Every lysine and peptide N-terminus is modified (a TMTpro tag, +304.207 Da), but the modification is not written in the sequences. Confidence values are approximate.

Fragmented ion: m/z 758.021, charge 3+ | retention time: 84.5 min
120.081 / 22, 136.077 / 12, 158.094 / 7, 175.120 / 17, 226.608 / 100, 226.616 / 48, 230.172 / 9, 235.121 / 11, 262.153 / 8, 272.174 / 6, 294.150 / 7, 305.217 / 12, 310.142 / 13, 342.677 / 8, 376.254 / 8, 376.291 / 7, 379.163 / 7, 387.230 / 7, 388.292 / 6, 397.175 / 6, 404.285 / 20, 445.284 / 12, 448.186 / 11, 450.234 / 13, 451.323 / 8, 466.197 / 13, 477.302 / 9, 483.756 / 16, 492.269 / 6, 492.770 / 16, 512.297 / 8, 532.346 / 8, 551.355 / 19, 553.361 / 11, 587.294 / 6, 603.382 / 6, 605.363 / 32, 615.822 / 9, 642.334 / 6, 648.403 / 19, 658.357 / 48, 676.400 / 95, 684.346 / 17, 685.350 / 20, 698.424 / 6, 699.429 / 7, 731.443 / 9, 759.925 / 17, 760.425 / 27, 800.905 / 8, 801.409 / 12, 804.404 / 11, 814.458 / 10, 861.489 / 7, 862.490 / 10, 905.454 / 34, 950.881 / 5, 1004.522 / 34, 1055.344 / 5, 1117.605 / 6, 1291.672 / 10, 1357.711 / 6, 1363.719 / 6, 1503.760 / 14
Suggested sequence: VFFDTDDDDDVPHSTSR
How sure: high
Modified residues: only the fixed ones
Molecular formula: C91[13C]7H143N23[15N]2O37
Calculated mass: 2271.0252 Da
Intensity explained: 17%
Bonds covered: 8 of 16
Protein: E3 ubiquitin-protein ligase Praja-1 (Pja1, O55176)
Location: 227-243
Species: Mus musculus
Observed mass: 2271.041 Da
Peaks accounted for:
175.120: y1
262.153: y2
450.234: y4
587.294: y5
294.150: y5²⁺
684.346: y6
342.677: y6²⁺
404.285: b1
551.355: b2
698.424: b3
158.094: y1-NH3
376.291: a1
120.081: imm(F)
305.217: whole tag

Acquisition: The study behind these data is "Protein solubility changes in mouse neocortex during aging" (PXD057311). Sample: Mus musculus. Sample details: run type: fraction series; material: neocortex; fraction: basic pH fraction 54. Proteolytic enzyme: trypsin. How were the spectra acquired? On Orbitrap Exploris 480, using HCD.